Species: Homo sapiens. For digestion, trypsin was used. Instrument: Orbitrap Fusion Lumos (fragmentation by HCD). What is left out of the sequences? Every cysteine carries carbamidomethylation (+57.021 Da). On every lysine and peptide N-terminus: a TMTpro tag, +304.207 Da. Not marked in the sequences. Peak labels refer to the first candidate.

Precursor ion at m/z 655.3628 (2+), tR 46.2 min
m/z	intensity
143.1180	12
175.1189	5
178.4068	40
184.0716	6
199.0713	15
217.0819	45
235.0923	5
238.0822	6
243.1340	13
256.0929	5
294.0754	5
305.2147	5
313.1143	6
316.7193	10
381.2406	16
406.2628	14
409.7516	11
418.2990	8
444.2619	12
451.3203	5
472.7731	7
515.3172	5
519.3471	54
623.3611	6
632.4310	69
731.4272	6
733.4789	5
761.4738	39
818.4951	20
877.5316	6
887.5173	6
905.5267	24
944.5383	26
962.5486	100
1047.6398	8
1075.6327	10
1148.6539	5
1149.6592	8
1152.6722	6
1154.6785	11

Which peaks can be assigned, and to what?
235.0923: y2
406.2628: b1
519.3471: b2
632.4310: b3
761.4738: b4
818.4951: b5
905.5267: b6
962.5486: b7
1075.6327: b8
217.0819: y2-H2O
887.5173: b6-H2O
944.5383: b7-H2O
733.4789: a4
877.5316: a6
1047.6398: a8
243.1340: internal-LE
305.2147: tag ion

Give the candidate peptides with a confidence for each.
  TLLEGSGLES (near certain, 99%)

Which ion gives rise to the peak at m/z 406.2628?
The peak at m/z 406.2628 belongs to b1, i.e. the first residue (T), charge 1+.

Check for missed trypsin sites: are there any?
Zero.

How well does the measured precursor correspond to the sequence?
Error in ppm: +1.0 (calculated m/z 655.3622).